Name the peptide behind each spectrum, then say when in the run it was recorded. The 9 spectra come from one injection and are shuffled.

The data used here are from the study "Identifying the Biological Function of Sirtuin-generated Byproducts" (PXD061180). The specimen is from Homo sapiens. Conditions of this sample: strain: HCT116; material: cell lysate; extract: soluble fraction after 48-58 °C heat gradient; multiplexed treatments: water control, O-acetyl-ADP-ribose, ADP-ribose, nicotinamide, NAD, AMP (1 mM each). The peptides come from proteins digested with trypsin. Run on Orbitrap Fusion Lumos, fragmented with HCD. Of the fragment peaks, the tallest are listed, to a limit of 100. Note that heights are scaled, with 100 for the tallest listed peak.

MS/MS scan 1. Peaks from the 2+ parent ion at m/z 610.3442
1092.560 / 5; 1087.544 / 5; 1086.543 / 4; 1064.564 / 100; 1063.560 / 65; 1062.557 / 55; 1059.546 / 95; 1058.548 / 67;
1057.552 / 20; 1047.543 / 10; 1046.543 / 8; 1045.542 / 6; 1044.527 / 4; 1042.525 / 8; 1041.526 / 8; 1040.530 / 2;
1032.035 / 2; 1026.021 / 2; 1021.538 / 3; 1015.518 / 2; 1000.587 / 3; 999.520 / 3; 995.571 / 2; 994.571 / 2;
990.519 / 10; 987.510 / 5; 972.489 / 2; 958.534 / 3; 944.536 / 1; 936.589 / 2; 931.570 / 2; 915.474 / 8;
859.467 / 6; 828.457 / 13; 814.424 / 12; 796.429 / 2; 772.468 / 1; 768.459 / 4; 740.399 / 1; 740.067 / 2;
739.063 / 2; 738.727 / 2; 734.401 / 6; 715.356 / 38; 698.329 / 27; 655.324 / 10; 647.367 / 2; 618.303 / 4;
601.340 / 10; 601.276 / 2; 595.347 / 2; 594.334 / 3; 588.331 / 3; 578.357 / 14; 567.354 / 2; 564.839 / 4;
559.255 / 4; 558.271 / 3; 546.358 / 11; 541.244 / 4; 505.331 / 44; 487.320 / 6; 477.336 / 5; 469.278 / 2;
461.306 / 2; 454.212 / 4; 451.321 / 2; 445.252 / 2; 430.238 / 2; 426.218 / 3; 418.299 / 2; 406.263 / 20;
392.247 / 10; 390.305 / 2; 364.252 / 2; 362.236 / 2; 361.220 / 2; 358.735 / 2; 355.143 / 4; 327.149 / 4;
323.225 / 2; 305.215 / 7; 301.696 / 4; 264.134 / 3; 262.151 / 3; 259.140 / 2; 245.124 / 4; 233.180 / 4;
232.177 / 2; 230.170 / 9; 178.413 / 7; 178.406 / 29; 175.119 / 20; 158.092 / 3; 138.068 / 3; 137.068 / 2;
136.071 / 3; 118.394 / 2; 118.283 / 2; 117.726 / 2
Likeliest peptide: [+304.2071]-TVPPC[+57.0215]VSR
How sure: secure
Marked peaks:
ion	m/z
b2	505.33
y6	715.36
y6-NH3	698.33
b1	406.26
y1	175.12
y7	814.42
p-H2O²⁺	601.34
tag ion	305.22
b5	859.47
b2-H2O	487.32
a2	477.34
int(PPC[+57.0215]VS)	541.24
y2-NH3	245.12
int(VPPC[+57.0215])	454.21
int(PPC[+57.0215])	355.14
y5	618.30
y1-NH3	158.09
b6	958.53
y2	262.15
y5-NH3	601.28
y3	361.22
RT (min): 13.0

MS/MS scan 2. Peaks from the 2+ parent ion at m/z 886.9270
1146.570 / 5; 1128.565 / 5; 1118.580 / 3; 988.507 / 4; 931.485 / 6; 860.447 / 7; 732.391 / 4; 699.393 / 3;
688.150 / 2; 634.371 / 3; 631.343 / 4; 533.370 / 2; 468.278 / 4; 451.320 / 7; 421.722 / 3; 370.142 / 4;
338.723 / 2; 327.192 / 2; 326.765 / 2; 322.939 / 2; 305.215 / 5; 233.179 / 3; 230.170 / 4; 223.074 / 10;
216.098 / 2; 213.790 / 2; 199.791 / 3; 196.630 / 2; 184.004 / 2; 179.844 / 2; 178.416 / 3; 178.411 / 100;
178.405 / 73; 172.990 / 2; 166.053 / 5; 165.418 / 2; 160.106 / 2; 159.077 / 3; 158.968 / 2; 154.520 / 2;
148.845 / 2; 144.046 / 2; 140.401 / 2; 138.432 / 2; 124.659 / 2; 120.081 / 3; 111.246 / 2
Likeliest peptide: [+304.2071]-YYTQAGGTLGSFGM[+15.9949]
How sure: secure
Marked peaks:
ion	m/z
y2	223.07
b4	860.45
b5	931.49
y1	166.05
b8	1146.57
b8-H2O	1128.57
tag ion	305.22
b3	732.39
y3	370.14
b6	988.51
b1	468.28
b2	631.34
y2-CH4SO	159.08
immonium F	120.08
a8	1118.58
RT (min): 47.8

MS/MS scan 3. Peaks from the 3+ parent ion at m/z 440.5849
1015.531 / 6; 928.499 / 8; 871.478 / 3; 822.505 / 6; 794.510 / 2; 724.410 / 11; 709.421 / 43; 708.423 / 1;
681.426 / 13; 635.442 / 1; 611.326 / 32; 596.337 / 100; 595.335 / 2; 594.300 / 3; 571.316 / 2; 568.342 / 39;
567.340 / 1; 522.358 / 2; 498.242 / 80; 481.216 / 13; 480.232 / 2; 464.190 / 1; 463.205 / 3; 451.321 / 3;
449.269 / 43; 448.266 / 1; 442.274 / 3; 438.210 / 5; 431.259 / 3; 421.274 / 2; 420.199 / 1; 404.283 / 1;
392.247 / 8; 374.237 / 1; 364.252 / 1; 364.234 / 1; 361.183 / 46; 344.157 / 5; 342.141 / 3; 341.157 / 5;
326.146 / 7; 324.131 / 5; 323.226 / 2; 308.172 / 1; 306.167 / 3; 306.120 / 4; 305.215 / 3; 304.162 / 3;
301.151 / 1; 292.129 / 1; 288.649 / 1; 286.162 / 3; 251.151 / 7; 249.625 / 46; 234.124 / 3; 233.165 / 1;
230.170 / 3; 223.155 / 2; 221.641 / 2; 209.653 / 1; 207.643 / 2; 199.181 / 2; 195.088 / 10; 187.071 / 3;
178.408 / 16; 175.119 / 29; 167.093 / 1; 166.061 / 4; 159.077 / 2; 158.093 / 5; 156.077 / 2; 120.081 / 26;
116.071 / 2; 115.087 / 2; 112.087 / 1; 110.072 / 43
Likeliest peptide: [+304.2071]-SGFLIHGER
How sure: secure
Marked peaks:
ion	m/z
b3	596.34
y4	498.24
y3	361.18
y4²⁺	249.63
b4	709.42
b2	449.27
immonium H	110.07
a3	568.34
y5	611.33
y1	175.12
immonium F	120.08
a4	681.43
y4-NH3	481.22
y6	724.41
int(HG)	195.09
b1	392.25
y8	928.50
int(IH)	251.15
b5	822.51
y3-NH3	344.16
y1-NH3	158.09
int(HGE)	324.13
int(HGE-H2O)	306.12
tag ion	305.22
y5²⁺	306.17
y2	304.16
y7	871.48
b2-H2O	431.26
int(GE)	187.07
y5-NH3	594.30
y4-H2O	480.23
a5	794.51
a2	421.27
int(GE-CO)	159.08
int(IH-CO)	223.16
int(IHG)	308.17
a1	364.25
int(LIH)	364.23
immonium R-NH3	112.09
int(HG-CO)	167.09
RT (min): 17.5

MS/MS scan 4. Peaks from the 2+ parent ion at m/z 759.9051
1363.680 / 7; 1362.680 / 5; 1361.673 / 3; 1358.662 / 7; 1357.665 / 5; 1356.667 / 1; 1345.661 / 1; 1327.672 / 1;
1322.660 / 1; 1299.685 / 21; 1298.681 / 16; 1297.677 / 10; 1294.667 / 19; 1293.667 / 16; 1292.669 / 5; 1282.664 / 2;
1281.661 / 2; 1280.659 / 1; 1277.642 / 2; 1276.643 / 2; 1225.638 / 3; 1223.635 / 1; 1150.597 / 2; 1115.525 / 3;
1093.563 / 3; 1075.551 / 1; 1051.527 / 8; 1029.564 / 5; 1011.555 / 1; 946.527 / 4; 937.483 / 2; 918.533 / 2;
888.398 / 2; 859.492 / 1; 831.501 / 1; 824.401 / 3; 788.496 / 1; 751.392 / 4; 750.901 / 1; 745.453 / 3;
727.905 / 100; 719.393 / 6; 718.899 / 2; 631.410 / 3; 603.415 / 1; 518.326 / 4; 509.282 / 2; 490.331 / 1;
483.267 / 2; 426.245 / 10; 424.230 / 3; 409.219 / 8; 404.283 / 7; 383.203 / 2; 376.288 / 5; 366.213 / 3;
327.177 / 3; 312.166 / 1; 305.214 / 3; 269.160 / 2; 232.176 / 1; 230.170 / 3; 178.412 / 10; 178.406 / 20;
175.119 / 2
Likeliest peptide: [+304.2071]-VNINNSM[+15.9949]PPGR
How sure: secure
Marked peaks:
ion	m/z
p-CH4SO²⁺	727.91
y4	426.25
y4-NH3	409.22
y10-CH4SO	1051.53
b1	404.28
b7-CH4SO	1029.56
a1	376.29
b6	946.53
p-NH3²⁺	751.39
b2	518.33
y8-CH4SO	824.40
y10	1115.53
tag ion	305.21
b3	631.41
b7	1093.56
b4	745.45
y1	175.12
y9-CH4SO	937.48
a6	918.53
y8	888.40
y5-CH4SO	509.28
y3-NH3	312.17
p-H2O²⁺	750.90
b7-H2O	1075.55
a5	831.50
a3	603.42
b5	859.49
a2	490.33
b10-NH3	1327.67
RT (min): 13.7

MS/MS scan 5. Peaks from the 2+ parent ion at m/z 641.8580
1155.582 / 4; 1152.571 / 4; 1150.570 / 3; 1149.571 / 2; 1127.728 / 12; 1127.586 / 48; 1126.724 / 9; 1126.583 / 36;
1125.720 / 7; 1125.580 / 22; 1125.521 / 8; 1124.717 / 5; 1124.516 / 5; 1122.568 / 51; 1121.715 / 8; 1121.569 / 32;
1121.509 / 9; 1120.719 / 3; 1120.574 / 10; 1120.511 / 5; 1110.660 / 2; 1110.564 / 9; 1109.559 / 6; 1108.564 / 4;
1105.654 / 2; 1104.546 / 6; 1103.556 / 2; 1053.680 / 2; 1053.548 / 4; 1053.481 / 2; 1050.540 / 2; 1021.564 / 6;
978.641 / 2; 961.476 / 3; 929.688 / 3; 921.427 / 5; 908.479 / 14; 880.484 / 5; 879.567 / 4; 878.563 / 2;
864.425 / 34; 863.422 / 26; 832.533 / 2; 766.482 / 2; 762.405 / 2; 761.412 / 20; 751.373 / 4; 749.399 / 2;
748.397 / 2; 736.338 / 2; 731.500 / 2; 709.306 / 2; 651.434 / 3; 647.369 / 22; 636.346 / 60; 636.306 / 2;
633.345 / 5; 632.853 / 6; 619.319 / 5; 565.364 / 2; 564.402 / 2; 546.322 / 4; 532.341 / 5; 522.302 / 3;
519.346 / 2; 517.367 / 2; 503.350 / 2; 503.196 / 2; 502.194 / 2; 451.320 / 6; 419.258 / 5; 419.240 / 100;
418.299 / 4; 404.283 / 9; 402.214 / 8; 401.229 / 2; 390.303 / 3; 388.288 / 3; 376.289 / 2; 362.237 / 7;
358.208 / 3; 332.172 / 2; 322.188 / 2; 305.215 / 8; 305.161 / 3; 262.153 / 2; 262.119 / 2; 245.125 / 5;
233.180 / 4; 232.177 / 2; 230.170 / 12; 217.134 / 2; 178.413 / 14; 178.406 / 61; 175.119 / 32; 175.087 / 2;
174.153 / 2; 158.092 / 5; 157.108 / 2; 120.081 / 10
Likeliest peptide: [+304.2071]-NIDNFLSR
How sure: secure
Marked peaks:
ion	m/z
y5	636.35
y1	175.12
b3	647.37
b4	761.41
b5	908.48
immonium F	120.08
tag ion	305.22
p-H2O²⁺	632.85
b6	1021.56
y2-NH3	245.13
b2	532.34
p-NH3²⁺	633.35
b1	419.26
y1-NH3	158.09
y5-NH3	619.32
a5	880.48
y6	751.37
y3-NH3	358.21
y4	522.30
y1-H2O	157.11
y2	262.15
RT (min): 38.2

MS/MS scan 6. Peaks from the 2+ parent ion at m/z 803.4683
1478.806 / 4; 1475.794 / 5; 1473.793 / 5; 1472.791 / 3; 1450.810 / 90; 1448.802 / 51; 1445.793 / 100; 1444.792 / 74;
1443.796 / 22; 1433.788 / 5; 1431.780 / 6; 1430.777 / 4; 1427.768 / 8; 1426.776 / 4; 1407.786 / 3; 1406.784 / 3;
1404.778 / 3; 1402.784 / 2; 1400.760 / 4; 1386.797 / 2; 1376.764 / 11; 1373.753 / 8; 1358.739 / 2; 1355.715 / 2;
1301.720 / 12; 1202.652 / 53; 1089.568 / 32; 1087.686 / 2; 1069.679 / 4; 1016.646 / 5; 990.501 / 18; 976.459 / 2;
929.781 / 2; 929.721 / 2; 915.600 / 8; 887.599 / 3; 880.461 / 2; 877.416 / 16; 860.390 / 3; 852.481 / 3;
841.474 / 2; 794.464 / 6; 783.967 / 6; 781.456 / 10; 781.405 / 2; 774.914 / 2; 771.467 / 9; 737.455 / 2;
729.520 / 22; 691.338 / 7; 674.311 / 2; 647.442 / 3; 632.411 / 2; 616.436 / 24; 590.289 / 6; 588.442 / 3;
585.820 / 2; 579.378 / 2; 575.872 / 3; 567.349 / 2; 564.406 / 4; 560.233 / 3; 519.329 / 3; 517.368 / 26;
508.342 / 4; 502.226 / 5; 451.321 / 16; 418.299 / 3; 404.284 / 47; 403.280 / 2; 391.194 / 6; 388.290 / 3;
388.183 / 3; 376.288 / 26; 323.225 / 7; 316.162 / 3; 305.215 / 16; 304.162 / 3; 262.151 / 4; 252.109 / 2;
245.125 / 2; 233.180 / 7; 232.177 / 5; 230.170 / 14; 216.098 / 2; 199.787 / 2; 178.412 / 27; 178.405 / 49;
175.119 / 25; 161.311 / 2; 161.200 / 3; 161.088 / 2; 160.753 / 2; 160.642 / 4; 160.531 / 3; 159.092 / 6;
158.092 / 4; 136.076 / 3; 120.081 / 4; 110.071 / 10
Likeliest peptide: [+304.2071]-VIVLWTANTER
How sure: secure
Marked peaks:
ion	m/z
y10	1202.65
b1	404.28
y9	1089.57
a1	376.29
b2	517.37
y1	175.12
b3	616.44
b4	729.52
y8	990.50
tag ion	305.22
y7	877.42
b5	915.60
y6	691.34
p-H2O²⁺	794.46
immonium W	159.09
y5	590.29
b6	1016.65
y4-NH3	502.23
y1-NH3	158.09
b7-H2O	1069.68
y7-NH3	860.39
y3-NH3	388.18
a5	887.60
a3	588.44
y2	304.16
b7	1087.69
y6-NH3	674.31
RT (min): 74.5

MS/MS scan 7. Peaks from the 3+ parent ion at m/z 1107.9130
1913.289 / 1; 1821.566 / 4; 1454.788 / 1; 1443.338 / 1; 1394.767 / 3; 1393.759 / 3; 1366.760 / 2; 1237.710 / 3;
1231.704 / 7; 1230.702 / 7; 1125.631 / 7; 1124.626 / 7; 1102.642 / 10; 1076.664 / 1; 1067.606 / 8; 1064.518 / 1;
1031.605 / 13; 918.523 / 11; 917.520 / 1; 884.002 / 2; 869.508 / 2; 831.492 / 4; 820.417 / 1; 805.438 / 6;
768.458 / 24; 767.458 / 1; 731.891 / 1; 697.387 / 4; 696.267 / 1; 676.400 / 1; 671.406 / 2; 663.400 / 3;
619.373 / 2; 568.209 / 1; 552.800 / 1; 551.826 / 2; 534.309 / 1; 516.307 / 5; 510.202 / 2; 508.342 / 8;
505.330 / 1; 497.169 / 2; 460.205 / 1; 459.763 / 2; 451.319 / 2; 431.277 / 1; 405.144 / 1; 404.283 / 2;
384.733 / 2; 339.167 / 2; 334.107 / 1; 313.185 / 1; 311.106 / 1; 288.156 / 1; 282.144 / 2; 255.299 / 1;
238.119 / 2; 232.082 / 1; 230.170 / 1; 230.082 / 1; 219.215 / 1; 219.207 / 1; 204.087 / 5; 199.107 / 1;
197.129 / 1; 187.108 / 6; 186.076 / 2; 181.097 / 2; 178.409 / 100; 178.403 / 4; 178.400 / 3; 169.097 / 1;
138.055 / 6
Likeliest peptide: [+304.2071]-VTNGELLAQYM[+15.9949]ADAASELGPTTPYGK[+304.2071]
How sure: secure
Marked peaks:
ion	m/z
y4	768.46
b7	1031.61
b6	918.52
b8	1102.64
y7	1067.61
y2	508.34
y8 isotope	1125.63
y8	1124.63
b9 isotope	1231.70
b9	1230.70
b5	805.44
y9	1237.71
b10 isotope	1394.77
b10	1393.76
y3	671.41
y5	869.51
b1	404.28
y4²⁺	384.73
b3	619.37
int(YM[+15.9949]AD)	497.17
y1	451.32
int(AQYM[+15.9949])	510.20
y10	1366.76
int(M[+15.9949]AD)	334.11
int(M[+15.9949]ADA)	405.14
b2	505.33
int(LAQ)	313.19
b4	676.40
y7²⁺	534.31
RT (min): 79.3

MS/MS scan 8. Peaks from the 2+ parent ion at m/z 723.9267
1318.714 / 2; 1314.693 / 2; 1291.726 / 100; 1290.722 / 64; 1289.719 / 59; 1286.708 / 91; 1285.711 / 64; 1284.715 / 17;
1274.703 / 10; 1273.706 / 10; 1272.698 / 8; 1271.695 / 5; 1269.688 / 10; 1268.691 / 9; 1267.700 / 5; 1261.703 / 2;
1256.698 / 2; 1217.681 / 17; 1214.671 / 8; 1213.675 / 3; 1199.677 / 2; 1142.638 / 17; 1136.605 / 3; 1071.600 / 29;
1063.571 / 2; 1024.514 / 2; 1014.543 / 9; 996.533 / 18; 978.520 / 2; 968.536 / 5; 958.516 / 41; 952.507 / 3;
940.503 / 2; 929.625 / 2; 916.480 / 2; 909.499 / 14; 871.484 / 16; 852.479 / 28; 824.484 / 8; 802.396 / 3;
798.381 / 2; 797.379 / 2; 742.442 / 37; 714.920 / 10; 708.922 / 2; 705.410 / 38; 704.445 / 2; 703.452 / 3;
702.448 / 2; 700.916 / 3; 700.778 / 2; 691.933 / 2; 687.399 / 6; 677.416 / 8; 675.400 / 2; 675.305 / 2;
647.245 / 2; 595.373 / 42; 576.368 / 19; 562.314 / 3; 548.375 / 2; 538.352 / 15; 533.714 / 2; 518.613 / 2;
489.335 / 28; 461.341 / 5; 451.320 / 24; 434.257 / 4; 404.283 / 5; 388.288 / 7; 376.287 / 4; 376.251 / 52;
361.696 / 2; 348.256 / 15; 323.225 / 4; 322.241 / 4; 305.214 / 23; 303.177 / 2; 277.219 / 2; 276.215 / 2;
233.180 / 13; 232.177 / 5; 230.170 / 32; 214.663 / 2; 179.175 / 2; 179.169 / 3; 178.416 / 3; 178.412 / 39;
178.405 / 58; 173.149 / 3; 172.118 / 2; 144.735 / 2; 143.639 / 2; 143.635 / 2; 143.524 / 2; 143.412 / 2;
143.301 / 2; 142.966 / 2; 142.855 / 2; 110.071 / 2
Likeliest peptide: [+304.2071]-ALSEFGSK[+304.2071]
How sure: secure
Marked peaks:
ion	m/z
b1	376.25
y3	595.37
y6	958.52
b4	705.41
y4	742.44
y7	1071.60
b2	489.34
b5	852.48
y1	451.32
tag ion	305.21
b3	576.37
b7	996.53
y5	871.48
y2	538.35
a1	348.26
b6	909.50
p-H2O²⁺	714.92
a4	677.42
a5	824.48
b4-H2O	687.40
a2	461.34
a7	968.54
y6-H2O	940.50
a3	548.38
b7-H2O	978.52
RT (min): 31.8

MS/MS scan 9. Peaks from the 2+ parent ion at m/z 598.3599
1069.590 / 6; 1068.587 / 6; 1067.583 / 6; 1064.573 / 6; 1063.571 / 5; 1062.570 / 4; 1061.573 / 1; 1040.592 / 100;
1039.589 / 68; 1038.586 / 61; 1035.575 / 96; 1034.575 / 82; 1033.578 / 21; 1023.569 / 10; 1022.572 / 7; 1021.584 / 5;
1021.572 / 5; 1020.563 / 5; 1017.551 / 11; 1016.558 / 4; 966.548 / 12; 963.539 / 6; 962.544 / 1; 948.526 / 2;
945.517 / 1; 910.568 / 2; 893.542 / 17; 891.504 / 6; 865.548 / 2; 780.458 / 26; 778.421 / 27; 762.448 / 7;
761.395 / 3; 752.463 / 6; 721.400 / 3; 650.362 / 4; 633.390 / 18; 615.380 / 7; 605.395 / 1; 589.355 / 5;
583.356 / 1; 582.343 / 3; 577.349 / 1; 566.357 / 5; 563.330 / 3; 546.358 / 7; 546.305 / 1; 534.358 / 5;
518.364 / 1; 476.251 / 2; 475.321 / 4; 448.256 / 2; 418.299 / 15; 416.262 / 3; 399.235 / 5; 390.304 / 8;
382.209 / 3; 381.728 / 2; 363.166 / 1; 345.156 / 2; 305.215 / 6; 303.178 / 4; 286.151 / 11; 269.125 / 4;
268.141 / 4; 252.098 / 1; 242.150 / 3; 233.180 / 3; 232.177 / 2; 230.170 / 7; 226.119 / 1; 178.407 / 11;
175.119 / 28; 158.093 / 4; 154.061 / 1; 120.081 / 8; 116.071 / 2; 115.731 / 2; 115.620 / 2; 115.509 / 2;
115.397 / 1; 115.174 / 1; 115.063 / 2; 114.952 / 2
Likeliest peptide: [+304.2071]-IGASFLQR
How sure: secure
Marked peaks:
ion	m/z
y1	175.12
y7	778.42
b5	780.46
b4	633.39
b6	893.54
b1	418.30
y2-NH3	286.15
immonium F	120.08
a1	390.30
b5-H2O	762.45
b3	546.36
b4-H2O	615.38
tag ion	305.22
a5	752.46
p-H2O²⁺	589.36
y3-NH3	399.24
b2	475.32
y5	650.36
y1-NH3	158.09
y2	303.18
y3	416.26
y4	563.33
y7-NH3	761.40
y6	721.40
int(SFLQ)	476.25
a6	865.55
a3	518.36
y4-NH3	546.31
a4	605.40
int(GASF)	363.17
RT (min): 38.2